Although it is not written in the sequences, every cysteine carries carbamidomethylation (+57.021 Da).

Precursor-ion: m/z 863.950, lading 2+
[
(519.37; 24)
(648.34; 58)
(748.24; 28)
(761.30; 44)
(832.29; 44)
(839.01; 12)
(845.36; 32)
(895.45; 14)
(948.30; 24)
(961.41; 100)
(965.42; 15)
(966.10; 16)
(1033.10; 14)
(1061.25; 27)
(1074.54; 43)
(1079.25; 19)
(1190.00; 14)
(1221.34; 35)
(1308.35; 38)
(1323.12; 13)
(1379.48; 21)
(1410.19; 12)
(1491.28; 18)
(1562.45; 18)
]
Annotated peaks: 519.37 (y(5)), 648.34 (y(6)), 761.30 (y(7)), 832.29 (y(8)), 961.41 (y(9)), 1074.54 (y(10)), 1221.34 (y(11)), 1308.35 (y(12)), 1379.48 (y(13)), 895.45 (b(8)), 1079.25 (b(10)), 748.24 (b(7)-H2O), 948.30 (b(9)-H2O), 1061.25 (b(10)-H2O)
Peptide call: FTVASFLEALEDSVAK
Est. probability: 99%
Runners-up: nothing close
PTMs: none
Calculated monoisotopic mass: 1725.8825 Da
Intensity explained: 76%
Backbone bonds with an ion: 9 of 15
Precursor neutral mass: 1725.885 Da

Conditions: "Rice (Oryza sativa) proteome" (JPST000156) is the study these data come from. organism=Oryza sativa. Recorded for this sample: material: undifferentiated cultured cells; extract: tryptic digest. Digestion: trypsin. Mass spectrometer: LTQ Orbitrap. The fragment scans are low resolution (about ±0.5 m/z).